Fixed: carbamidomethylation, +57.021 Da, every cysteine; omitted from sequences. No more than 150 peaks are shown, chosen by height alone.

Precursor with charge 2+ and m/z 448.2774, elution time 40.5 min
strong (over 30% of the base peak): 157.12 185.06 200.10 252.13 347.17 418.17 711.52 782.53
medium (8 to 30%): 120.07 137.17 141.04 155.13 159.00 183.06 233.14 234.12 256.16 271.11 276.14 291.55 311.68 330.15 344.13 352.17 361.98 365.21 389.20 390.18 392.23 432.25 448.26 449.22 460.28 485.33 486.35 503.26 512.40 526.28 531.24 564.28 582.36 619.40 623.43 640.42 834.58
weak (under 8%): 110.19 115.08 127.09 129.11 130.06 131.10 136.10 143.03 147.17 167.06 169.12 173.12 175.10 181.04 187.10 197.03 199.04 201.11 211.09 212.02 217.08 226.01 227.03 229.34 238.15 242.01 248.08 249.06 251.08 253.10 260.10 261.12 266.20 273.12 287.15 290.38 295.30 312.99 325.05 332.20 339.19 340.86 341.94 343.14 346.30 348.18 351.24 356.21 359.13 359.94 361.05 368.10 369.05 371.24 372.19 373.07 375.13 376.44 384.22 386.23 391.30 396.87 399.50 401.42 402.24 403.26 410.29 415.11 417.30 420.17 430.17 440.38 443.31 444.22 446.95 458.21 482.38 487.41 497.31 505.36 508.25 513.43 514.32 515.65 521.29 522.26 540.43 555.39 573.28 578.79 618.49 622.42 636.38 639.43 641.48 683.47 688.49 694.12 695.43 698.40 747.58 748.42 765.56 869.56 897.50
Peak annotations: 155.13 (y1 +K[Label:13C(6)15N(2)]); 252.13 (y2 +P); 365.21 (y3 +I); 512.40 (y4 +F); 640.42 (y5 +Q); 711.52 (y6 +A); 782.53 (y7 +A); 185.06 (b2 +LA); 256.16 (b3 +A); 384.22 (b4 +Q); 531.24 (b5 +F); 137.17 (y1-18); 234.12 (y2-18); 347.17 (y3-18); 623.43 (y5-17); 238.15 (b3-18); 157.12 (a2); 120.07 (immonium F); 641.48 (y5+i)
Putative peptide: LAAQFIPK[Label:13C(6)15N(2)], probability 99%
PTMs: a heavy SILAC label on K8; Formula: C37[13C]6H70N8[15N]2O10; Calculated mass: 894.5418 Da; Error: -1.8 ppm; Matched intensity: 41%; Bonds covered: 7 of 7; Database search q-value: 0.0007; From protein: Apoptosis inhibitor 5 (API5, Q9BZZ5); Protein positions: 44-51; Measured neutral mass: 894.540 Da; Residues the ladder does not order: none

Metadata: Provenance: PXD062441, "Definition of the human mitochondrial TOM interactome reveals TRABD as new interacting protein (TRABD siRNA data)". Species of origin: Homo sapiens. The sample: strain: HEK293 Flp-In T-REx; material: whole cell lysate; medium: SILAC DMEM high glucose with 10% dialyzed FBS; time: 72 h after siRNA transfection; silac mix: TRABD siRNA versus non-targeting siRNA. Enzyme: trypsin. The peptide ions were fragmented by HCD; the mass spectrometer was Orbitrap Ascend. Fragment m/z values are accurate only to about 0.5.